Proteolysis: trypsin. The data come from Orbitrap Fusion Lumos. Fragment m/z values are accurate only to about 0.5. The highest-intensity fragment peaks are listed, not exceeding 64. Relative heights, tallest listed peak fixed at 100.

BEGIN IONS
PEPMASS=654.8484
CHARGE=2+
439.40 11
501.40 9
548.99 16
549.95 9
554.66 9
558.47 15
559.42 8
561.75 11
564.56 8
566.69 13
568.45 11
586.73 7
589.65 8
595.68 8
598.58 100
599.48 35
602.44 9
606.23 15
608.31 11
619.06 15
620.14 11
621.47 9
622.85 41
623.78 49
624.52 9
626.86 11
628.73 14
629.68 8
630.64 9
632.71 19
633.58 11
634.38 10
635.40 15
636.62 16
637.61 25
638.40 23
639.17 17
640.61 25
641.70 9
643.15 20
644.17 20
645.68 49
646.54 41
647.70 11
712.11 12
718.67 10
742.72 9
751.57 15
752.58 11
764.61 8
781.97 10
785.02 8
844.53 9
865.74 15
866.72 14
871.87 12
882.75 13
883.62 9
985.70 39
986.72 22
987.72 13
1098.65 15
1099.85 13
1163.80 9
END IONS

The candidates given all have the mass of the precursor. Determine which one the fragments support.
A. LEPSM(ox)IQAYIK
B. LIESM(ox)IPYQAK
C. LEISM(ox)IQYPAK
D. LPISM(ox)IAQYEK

D, namely LPISM(ox)IAQYEK.

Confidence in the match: 99%
Peak annotations: 439.40 y3+, 558.47 b5+, 589.65 y10-H2O++, 598.58 y10++, 621.47 y5-NH3+, 645.68 p-H2O++, 751.57 y6+, 985.70 y8+, 986.72 y8+ iso1, 1098.65 y9+